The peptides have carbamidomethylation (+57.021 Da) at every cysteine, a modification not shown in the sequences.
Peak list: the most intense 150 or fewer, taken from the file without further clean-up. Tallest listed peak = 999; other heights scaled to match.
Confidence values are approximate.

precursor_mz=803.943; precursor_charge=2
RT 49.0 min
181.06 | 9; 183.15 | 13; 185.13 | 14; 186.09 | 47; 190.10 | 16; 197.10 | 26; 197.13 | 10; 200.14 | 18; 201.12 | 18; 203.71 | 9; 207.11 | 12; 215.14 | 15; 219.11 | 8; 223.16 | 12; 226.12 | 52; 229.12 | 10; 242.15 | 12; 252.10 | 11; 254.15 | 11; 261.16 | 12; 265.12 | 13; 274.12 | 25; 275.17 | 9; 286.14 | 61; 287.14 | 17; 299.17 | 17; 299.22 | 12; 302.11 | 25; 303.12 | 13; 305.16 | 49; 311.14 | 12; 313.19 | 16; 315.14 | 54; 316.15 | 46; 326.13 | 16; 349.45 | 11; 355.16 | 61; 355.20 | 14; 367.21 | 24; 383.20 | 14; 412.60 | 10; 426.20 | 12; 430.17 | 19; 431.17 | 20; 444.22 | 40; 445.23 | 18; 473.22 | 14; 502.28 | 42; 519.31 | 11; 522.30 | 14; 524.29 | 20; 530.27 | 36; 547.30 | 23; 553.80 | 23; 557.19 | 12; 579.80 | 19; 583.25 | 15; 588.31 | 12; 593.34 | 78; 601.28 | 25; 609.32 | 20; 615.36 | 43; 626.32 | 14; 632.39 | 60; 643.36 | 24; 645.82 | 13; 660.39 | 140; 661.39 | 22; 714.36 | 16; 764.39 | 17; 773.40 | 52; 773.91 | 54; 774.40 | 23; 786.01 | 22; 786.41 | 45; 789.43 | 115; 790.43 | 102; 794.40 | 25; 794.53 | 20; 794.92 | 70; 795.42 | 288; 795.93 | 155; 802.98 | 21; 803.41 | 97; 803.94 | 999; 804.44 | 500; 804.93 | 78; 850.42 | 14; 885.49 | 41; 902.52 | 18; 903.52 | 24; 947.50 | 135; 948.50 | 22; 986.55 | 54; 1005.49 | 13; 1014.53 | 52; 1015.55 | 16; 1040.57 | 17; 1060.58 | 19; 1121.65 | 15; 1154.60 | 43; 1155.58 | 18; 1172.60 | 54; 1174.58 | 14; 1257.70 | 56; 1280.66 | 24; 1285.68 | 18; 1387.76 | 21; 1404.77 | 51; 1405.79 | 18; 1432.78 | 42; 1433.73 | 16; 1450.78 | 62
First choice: RGIGYLPQEASIFR
Match confidence: 0.99
Formula: C73H115N21O20; Calculated monoisotopic mass: 1605.8627 Da; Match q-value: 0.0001; Precursor neutral mass: 1605.871 Da; Residues the ladder does not order: G2-I3, G4-Y5, P7-Q8
Peak identities:
| m/z | ion |
|---|---|
| 803.94 | precursor++ |
| 804.44 | precursor++ 13C |
| 795.42 | precursor-NH3++ |
| 795.93 | precursor-NH3++ 13C |
| 660.39 | b6 |
| 947.50 | y8 |
| 593.34 | y5 |
| 804.93 | precursor++ 13C2 |
| 1450.78 | y13 |
| 355.16 | int. PQE |
| 632.39 | a6 |
| 1257.70 | a12 |
| 986.55 | a9 |
| 1172.60 | b11 |
| 1014.53 | b9 |
| 1404.77 | a13 |
| 305.16 | y2-NH3 |
| 1154.60 | b11-H2O |
| 1432.78 | b13 |
| 885.49 | b8 |
| 530.27 | b5-NH3 |
| 197.10 | b2-NH3 |
| 367.21 | b4-NH3 |
| 1280.66 | y11 |
| 643.36 | b12++ |
| 547.30 | b5 |
| 948.50 | y8 13C |
| 661.39 | b6 13C |
| 1060.58 | y9 |
| 1155.58 | b11-NH3 |
| 1285.68 | b12 |
| 1433.73 | y13-NH3 |
| 522.30 | y4 |
| 299.22 | a3 |
| 426.20 | int. PQEA |
| 519.31 | a5 |

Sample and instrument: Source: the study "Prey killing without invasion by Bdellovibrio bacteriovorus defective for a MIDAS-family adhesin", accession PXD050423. Digestion enzyme: trypsin. Note that the data were acquired on Q Exactive with HCD fragmentation.